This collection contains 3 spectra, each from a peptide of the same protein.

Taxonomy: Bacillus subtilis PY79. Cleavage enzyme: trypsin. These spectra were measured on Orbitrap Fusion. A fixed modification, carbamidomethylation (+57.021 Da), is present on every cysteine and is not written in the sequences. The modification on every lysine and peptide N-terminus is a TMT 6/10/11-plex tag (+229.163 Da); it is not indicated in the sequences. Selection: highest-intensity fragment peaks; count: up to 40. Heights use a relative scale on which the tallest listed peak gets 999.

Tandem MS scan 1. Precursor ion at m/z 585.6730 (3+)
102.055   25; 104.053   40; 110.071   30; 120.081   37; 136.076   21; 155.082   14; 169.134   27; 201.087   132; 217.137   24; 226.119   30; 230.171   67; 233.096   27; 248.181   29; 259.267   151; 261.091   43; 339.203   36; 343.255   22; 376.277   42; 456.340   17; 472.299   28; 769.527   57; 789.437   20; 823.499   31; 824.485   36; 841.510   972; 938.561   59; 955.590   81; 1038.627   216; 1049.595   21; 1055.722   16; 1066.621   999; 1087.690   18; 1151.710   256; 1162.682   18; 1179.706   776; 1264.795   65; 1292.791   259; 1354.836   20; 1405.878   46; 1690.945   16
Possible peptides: {"RLLNDPQLILMEA": "very high"}
Labelled peaks: b5 841.510; b6 938.561; b7 1066.621; b8 1179.706; b9 1292.791; b10 1405.878; y2-H2O 201.087; b5-H2O 823.499; b5-NH3 824.485; b7-NH3 1049.595; b8-NH3 1162.682; a7 1038.627; a8 1151.710; a9 1264.795; int(PQ) 226.119; int(ME-CO) 233.096; int(ME) 261.091; int(PQL) 339.203; imm E 102.055; imm M 104.053; cleaved tag 230.171

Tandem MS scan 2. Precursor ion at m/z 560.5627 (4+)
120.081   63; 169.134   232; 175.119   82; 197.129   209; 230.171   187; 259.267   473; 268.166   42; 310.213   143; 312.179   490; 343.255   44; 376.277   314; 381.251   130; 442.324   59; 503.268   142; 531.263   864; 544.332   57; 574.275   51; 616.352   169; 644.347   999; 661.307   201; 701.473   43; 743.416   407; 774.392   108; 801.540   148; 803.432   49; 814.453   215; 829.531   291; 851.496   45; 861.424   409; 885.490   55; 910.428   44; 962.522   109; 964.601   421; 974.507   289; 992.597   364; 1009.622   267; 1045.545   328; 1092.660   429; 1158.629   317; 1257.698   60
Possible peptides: {"DGEIVAAPVLALSLSFDHR": "very high"}
Labelled peaks: y1 175.119; y2 312.179; y4 574.275; y5 661.307; y6 774.392; y7 861.424; y8 974.507; y9 1045.545; y10 1158.629; y11 1257.698; b3 531.263; b4 644.347; b5 743.416; b6 814.453; b7 885.490; a3 503.268; a4 616.352; int(PV-CO) 169.134; int(PV) 197.129; int(APV) 268.166; int(PVL) 310.213; int(APVL) 381.251; imm F 120.081; cleaved tag 230.171

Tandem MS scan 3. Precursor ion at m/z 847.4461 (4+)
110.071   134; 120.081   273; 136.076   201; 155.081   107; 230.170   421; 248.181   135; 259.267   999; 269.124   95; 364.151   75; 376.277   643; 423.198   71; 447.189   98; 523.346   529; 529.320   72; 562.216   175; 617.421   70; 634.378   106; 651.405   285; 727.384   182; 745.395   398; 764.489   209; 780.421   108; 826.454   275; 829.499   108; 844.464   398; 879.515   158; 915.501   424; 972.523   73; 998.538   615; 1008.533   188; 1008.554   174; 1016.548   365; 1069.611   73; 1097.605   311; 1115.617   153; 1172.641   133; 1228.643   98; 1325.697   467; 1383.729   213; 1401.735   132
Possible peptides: {"VEEGTVATVGQTIITFDAPGYEDLQFK": "very high"}
Labelled peaks: y1 376.277; y2 523.346; y3 651.405; y4 764.489; y5 879.515; y6 1008.554; y8 1228.643; y9 1325.697; b5 745.395; b6 844.464; b7 915.501; b8 1016.548; b9 1115.617; b10 1172.641; b12 1401.735; y3-NH3 634.378; b5-H2O 727.384; b6-H2O 826.454; b8-H2O 998.538; b9-H2O 1097.605; b12-H2O 1383.729; int(PG) 155.081; int(TFD) 364.151; int(PGYE) 447.189; int(PGYED) 562.216; imm F 120.081; imm Y 136.076; cleaved tag 230.170

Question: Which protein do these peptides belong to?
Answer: Dihydrolipoyllysine-residue acetyltransferase component of pyruvate dehydrogenase complex (pdhC, P21883).

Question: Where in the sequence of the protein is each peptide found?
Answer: VEEGTVATVGQTIITFDAPGYEDLQFK (61-87), DGEIVAAPVLALSLSFDHR (396-414), RLLNDPQLILMEA (430-442).

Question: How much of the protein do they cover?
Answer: Coverage by residue: 59 of 442 (13%).